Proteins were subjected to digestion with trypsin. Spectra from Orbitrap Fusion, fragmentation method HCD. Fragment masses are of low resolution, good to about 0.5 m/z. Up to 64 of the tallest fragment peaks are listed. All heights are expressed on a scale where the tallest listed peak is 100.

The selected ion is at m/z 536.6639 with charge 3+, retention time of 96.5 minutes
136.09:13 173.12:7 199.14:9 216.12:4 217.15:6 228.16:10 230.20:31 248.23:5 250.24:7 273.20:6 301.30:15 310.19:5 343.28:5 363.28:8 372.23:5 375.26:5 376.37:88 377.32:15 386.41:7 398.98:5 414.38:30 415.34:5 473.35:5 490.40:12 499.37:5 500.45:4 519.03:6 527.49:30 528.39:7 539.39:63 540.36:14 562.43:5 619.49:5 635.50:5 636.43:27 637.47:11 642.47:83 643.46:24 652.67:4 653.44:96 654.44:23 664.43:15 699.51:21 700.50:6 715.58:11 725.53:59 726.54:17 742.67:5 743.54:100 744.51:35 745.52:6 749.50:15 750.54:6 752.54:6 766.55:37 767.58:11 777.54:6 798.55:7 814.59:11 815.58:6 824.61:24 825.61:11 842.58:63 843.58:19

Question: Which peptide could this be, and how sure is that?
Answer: (tmt)-AIIDTVINYK(tmt)
Confidence in the match: 99%

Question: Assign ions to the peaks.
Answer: b5 (743.54); y3 (653.44); y1 (376.37); b4 (642.47); y2 (539.39); b6 (842.58); b5-H2O (725.53); y4 (766.55); b5 isotope (744.51); b2 (414.38); b3 (527.49); y3-NH3 (636.43); b6-H2O (824.61); b4 isotope (643.46); b6 isotope (843.58); b5-H2O isotope (726.54); y4-NH3 (749.50); b1 (301.30); y1 isotope (377.32); y2 isotope (540.36); imm Y (136.09); y3-NH3 isotope (637.47); y4 isotope (767.58); b6-H2O isotope (825.61); b5-H2O(2+) (363.28); a2 (386.41); b3 isotope (528.39); y4-NH3 isotope (750.54); a1 (273.20); a3 (499.37); b2 isotope (415.34); y3-H2O (635.50)

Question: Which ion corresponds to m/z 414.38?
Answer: Peak m/z 414.38 -> b2: the first 2 residues (AI), charge 1+.